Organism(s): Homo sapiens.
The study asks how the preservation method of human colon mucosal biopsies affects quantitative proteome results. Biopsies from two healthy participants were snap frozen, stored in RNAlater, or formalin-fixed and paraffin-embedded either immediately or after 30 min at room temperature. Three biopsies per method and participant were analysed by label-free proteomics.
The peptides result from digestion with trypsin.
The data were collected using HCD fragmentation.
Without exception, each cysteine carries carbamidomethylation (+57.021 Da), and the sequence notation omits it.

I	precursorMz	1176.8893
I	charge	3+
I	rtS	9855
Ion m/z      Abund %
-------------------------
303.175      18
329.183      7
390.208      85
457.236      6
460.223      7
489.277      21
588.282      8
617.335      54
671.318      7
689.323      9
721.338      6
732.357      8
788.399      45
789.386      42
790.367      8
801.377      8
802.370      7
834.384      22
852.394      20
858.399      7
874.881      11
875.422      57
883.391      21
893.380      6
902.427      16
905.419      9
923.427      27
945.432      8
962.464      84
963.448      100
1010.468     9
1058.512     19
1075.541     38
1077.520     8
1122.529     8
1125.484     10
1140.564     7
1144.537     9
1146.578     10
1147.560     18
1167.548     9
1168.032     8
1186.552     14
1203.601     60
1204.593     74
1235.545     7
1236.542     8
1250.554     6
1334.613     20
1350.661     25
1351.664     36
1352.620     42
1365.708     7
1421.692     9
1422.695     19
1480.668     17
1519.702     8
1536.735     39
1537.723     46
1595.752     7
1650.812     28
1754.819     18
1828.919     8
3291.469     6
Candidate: MTGGLQTYASDQVQNNGLIDAFGALSSGN[+0.9840]GAVSQR
Match confidence: likely, 75%
Could also be: MTGGLQTYASDQVQNN[+0.9840]GLIDAFGALSSGNGAVSQR [unlikely, 15%]; MTGGLQTYASDQVQNNGLIDAFGALSSGNGAVSQR picked at isotope +1 [unlikely, 5%]
Species: Homo sapiens
Observed mass: 3527.646 Da
Ion assignments for the leading candidate: y2 +QR (303.175), y3 +S (390.208), y4 +V (489.277), y6 +GA (617.335), y7 +N[+0.9840] (732.357), y8 +G (789.386), y10 +SS (963.448), y12 +AL (1147.560), y13 +G (1204.593), y14 +F (1351.664), y15 +A (1422.695), y16 +D (1537.723), y17 +I (1650.812), b5 (460.223), b6 +Q (588.282), b7 +T (689.323), b8 +Y (852.394), b9 +A (923.427), b10 +S (1010.468), b11 +D (1125.484), b13 +QV (1352.620), b14 +Q (1480.668), y9-18 (858.399), y10-18 (945.432), y11-18 (1058.512), y16-18 (1519.702), b7-18 (671.318), b8-18 (834.384), b9-18 (905.419), b12-18 (1235.545), b13-18 (1334.613), internal TGGL (329.183), b12-18 isotope (1236.542)